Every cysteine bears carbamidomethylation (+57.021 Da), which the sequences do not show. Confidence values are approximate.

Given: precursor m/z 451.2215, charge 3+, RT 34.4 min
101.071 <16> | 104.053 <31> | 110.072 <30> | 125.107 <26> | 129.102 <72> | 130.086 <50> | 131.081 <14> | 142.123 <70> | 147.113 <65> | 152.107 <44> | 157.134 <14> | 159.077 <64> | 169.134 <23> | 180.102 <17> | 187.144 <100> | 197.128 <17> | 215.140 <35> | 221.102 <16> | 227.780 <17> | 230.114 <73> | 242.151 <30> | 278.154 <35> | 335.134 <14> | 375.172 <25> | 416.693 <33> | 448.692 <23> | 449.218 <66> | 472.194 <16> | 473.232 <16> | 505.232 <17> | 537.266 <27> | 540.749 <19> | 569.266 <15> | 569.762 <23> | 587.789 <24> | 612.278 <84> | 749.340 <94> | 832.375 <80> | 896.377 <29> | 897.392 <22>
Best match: LTGAIM(ox)HYGNMK (confidence 99%)
Molecular formula: C58H94N16O17S2
Precursor mass error: +0.2 ppm
Explained intensity: 79%
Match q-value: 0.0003
Protein: Myosin-6 (Myh6, Q02566)
Location: 353-364
Protein's organism: Mus musculus
Neutral mass: 1350.643 Da
Peaks accounted for:
101.071 <16> = n/a | 104.053 <31> = imm M | 110.072 <30> = imm H | 125.107 <26> = n/a | 129.102 <72> = y1-H2O | 130.086 <50> = y1-NH3 | 131.081 <14> = int. TG-CO | 142.123 <70> = n/a | 147.113 <65> = y1 | 152.107 <44> = n/a | 157.134 <14> = n/a | 159.077 <64> = int. TG | 169.134 <23> = n/a | 180.102 <17> = n/a | 187.144 <100> = a2 | 197.128 <17> = b2-H2O | 215.140 <35> = b2 | 221.102 <16> = n/a | 227.780 <17> = n/a | 230.114 <73> = int. TGA | 242.151 <30> = int. GAI | 278.154 <35> = y2 | 335.134 <14> = int. YGN | 375.172 <25> = y6^2+ | 416.693 <33> = y7-CH4SO^2+ | 448.692 <23> = y7^2+ | 449.218 <66> = y4 | 472.194 <16> = int. HYGN | 473.232 <16> = y8-CH4SO^2+ | 505.232 <17> = y8^2+ | 537.266 <27> = y10-CH4SO^2+ | 540.749 <19> = y9^2+ | 569.266 <15> = y10^2+ | 569.762 <23> = n/a | 587.789 <24> = n/a | 612.278 <84> = y5 | 749.340 <94> = y6 | 832.375 <80> = y7-CH4SO | 896.377 <29> = y7 | 897.392 <22> = n/a

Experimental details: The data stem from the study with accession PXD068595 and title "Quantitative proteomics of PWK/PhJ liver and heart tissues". The sample derives from Mus musculus. Sample details: strain: PWK/PhJ; material: heart. Digestion of the proteins employed trypsin. Fragmentation by HCD; spectra measured on Orbitrap Exploris 480.